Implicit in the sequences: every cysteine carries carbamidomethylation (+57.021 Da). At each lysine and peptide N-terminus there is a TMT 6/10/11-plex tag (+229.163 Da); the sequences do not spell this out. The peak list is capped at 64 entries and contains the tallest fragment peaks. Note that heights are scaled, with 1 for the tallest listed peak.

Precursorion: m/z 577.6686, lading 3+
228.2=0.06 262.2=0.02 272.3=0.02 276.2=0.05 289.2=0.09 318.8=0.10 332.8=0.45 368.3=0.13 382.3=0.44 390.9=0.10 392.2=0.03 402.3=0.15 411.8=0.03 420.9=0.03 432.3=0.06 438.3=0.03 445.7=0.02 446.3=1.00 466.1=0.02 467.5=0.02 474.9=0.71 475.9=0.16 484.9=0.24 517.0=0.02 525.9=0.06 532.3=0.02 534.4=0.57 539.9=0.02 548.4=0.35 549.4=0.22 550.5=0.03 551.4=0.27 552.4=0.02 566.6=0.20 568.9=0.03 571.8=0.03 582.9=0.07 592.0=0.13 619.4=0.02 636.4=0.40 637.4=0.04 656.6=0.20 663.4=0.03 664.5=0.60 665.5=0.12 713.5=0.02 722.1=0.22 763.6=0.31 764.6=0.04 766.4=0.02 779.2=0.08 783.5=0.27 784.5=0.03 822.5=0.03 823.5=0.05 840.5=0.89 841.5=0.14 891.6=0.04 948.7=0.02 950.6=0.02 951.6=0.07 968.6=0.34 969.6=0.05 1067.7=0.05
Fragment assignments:
* 289.2 = y2 +NR
* 402.3 = y3 +L
* 549.4 = y4 +F
* 636.4 = y5 +S
* 318.8 = y5^2+
* 783.5 = y6 +F
* 392.2 = y6^2+
* 840.5 = y7 +G
* 420.9 = y7^2+
* 968.6 = y8 +Q
* 484.9 = y8^2+
* 1067.7 = y9 +V
* 534.4 = y9^2+
* 438.3 = b2 +HA
* 551.4 = b3 +L
* 276.2 = b3^2+
* 664.5 = b4 +I
* 332.8 = b4^2+
* 763.6 = b5 +V
* 382.3 = b5^2+
* 891.6 = b6 +Q
* 446.3 = b6^2+
* 948.7 = b7 +G
* 474.9 = b7^2+
* 548.4 = b8^2+ +F
* 592.0 = b9^2+ +S
* 722.1 = b11^2+ +FL
* 779.2 = b12^2+ +N
* 822.5 = y7-H2O
* 823.5 = y7-NH3
* 411.8 = y7-H2O^2+
* 951.6 = y8-NH3
* 656.6 = b10-H2O^2+
* 550.5 = y4 M+1
* 552.4 = b3 M+1
* 637.4 = y5 M+1
* 764.6 = b5 M+1
* 784.5 = y6 M+1
* 841.5 = y7 M+1
* 969.6 = y8 M+1
Peptide matches:
- HALIVQGFSFLNR	99%
Elemental formula: C78[13C]4H128N21[15N]O19
Monoisotopic mass: 1729.9831 Da
Precursor error: +0.5 ppm
Explained intensity: 87%
Backbone bonds with an ion: 11 of 12
Neutral mass: 1729.984 Da
Residues whose order the peaks leave open: H1-A2

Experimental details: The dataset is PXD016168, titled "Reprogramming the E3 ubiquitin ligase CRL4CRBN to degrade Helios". Taxonomy: Homo sapiens. Sample details: run type: fraction series; strain: Jurkat; material: cells; health: T-cell acute lymphoblastic leukemia cell line; time: 4 hours; tmt channels: vehicle (DMSO) x3, ALV1 1 µM, ALV2 1 µM; fraction: 20. Peptides were produced with trypsin as the protease. Instrument used: Orbitrap Fusion Lumos. Fragmentation used: CID. Fragment tolerance: 0.5 m/z.